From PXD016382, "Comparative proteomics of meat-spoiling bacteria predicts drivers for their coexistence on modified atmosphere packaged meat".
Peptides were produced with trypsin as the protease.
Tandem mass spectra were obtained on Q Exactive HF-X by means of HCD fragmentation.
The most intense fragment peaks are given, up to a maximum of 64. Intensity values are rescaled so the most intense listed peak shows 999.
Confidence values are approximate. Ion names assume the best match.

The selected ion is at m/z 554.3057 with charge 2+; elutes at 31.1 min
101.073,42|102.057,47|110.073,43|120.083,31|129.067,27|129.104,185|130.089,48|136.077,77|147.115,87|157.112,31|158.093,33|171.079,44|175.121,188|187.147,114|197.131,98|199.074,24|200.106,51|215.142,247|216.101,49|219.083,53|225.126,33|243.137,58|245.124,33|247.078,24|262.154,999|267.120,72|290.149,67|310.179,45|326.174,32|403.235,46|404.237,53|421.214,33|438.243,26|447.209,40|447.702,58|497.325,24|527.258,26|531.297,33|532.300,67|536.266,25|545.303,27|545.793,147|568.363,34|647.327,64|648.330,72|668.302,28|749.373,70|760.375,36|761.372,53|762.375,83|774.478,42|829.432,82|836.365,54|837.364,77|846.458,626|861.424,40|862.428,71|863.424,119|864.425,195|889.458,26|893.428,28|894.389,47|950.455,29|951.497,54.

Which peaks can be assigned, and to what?
immonium Y	136.08
y1-18	157.11
y1-17	158.09
y1	175.12
y2-17	245.12
y2	262.15
b5	497.33
prec-18^2+	545.30
prec-17^2+	545.79
b6	568.36
b8-17	829.43
b8	846.46
y9	951.50

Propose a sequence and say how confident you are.
RGVAIAYDSR
Reliability: 0.99

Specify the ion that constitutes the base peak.
Identity of m/z 262.154: y2 - the last 2 residues (SR), charge 1+.

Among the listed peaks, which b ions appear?
b5, b6 and b8.

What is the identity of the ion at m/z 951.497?
You are looking at y9 at m/z 951.497, which corresponds to the last 9 residues (GVAIAYDSR), charge 1+.

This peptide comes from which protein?
Phosphoglucomutase (CKN69_00480, A0A7Z8D3Z5, Carnobacterium divergens), residues 86 to 95; number of other genes with the same peptide: 1.